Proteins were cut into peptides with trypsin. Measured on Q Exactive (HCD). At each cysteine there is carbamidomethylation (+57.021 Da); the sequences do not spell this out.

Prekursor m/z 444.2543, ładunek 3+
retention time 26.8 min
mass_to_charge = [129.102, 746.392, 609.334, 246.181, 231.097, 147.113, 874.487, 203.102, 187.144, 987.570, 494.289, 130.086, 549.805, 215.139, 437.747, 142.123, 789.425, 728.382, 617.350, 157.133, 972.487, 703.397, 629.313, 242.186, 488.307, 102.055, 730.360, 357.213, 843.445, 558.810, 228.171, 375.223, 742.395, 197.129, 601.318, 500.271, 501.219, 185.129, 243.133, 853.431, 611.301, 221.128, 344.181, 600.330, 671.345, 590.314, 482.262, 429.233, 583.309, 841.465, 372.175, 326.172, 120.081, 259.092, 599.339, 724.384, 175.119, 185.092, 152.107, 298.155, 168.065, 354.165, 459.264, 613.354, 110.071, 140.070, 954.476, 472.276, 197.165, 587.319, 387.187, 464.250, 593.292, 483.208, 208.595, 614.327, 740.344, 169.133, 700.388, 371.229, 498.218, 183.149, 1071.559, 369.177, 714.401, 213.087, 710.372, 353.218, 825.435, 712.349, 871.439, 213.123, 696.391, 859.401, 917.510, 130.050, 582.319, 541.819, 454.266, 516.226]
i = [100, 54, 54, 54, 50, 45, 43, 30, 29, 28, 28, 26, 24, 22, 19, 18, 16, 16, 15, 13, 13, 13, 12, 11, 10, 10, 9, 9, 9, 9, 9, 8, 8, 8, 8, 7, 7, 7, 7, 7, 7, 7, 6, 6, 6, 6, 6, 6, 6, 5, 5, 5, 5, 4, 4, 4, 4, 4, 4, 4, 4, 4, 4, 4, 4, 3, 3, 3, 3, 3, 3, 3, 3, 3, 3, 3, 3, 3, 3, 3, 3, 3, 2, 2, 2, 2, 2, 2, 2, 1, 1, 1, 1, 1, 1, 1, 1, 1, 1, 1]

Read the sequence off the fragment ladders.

Precursor record: m/z 444.2543 | charge 3+ | neutral mass 1329.741 Da.

y ladder from the C-terminus, baseline water + proton = 19.018:
y1 147.113: +128.095 = K
y2 246.181: +99.068 = V
y3 375.223: +129.042 = E
y4 488.307: +113.084 = L/I
y5 617.350: +129.043 = E
y6 746.392: +129.042 = E
y7 874.487: +128.095 = K
y8 987.570: +113.083 = L/I
MH+ minus the last y ion: 343.18 = a stretch of undetermined residues

b-ion series, N-terminus onward, starting at 1.007 (a proton):
b2 215.139: +214.132 = a gap that may be L/I + T (this step gives no order)
b3 344.181: +129.042 = E
b(n) 714.401: +370.220 = a stretch of undetermined residues
b(n) 843.445: +129.044 = E

Putting the steps together: <gap 214.132>ELKEELEVK. This is not a full sequence. Leu and Ile weigh the same, so both are written L.

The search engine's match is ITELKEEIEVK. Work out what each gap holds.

214.132 Da is IT, whose residues add up to 214.132.
Total: 1329.739 Da calculated, 1329.741 Da from the precursor.

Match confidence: 99%
Fragment ions: 102.055 Imm-E; 129.102 y1-H2O; 130.086 y1-NH3; 147.113 y1; 187.144 a2; 197.129 b2-H2O; 203.102 internal TE-CO; 213.087 internal TE-H2O; 215.139 b2; 228.171 y2-H2O; 231.097 internal TE; 242.186 internal LK; 243.133 internal EL; 246.181 y2; 259.092 internal EE; 326.172 b3-H2O; 344.181 b3; 353.218 internal ELK-H2O; 354.165 internal EEI-H2O; 357.213 y3-H2O; 369.177 internal KEE-H2O; 371.229 internal ELK; 372.175 internal EEI; 375.223 y3; 387.187 internal KEE; 429.233 y7-NH3²⁺; 437.747 y7²⁺; 472.276 internal TELK; 488.307 y4; 494.289 y8²⁺; 500.271 internal ELKE; 501.219 internal EEIE; 549.805 y9-H2O²⁺; 558.810 y9²⁺; 599.339 y5-H2O; 609.334 y10²⁺; 617.350 y5; 696.391 b6-H2O; 714.401 b6; 728.382 y6-H2O; 746.392 y6; 825.435 b7-H2O; 843.445 b7; 874.487 y7; 987.570 y8